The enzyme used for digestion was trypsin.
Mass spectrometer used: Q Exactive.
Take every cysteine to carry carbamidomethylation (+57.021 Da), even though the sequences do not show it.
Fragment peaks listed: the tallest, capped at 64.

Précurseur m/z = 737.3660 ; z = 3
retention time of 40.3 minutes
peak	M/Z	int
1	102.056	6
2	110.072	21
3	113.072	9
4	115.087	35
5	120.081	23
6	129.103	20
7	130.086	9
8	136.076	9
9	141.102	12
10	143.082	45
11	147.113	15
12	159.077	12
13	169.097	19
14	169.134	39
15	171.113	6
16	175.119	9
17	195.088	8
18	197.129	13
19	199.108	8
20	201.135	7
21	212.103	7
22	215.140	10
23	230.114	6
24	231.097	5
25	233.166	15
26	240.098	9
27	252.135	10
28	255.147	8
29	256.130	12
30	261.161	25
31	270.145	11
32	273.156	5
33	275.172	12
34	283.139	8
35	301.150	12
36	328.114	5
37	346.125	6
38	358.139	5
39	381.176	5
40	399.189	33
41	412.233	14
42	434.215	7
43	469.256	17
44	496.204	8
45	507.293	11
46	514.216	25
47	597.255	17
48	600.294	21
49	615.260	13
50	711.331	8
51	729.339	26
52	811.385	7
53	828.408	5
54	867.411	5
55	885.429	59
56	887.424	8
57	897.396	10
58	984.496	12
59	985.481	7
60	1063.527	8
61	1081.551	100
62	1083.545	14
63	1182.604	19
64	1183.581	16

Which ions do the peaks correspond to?
mz,ion
147.113,y1
275.172,y3
412.233,y4
469.256,y5
600.294,y6
729.339,y7
828.408,y8
885.429,y9
984.496,y10
1081.551,y11
1182.604,y12
143.082,b2
301.150,b4
129.103,y1-18
130.086,y1-17
711.331,y7-18
811.385,y8-17
867.411,y9-18
434.215,y9-18(2+)
283.139,b4-18
897.396,b10-18
115.087,a2
273.156,a4
141.102,internal PA-28
159.077,internal GT
169.097,internal PA
169.134,internal PV-28
171.113,internal TP-28
195.088,internal GH
197.129,internal PV
199.108,internal TP
212.103,internal AGT-18
215.140,internal TI
230.114,internal AGT
231.097,internal TE
252.135,internal TPA-18
256.130,internal GTP
270.145,internal TPA
328.114,internal TED-18
346.125,internal TED
399.189,internal PATE
514.216,internal PATED
102.056,imm(E)
110.072,imm(H)

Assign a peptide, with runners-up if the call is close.
#1 AAGTPATEDTITPVGVEMGHGAK (99%)

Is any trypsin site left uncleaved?
Count: 0.

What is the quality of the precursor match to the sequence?
Taking 737.3634 as the calculated m/z, the error equals +3.5 ppm.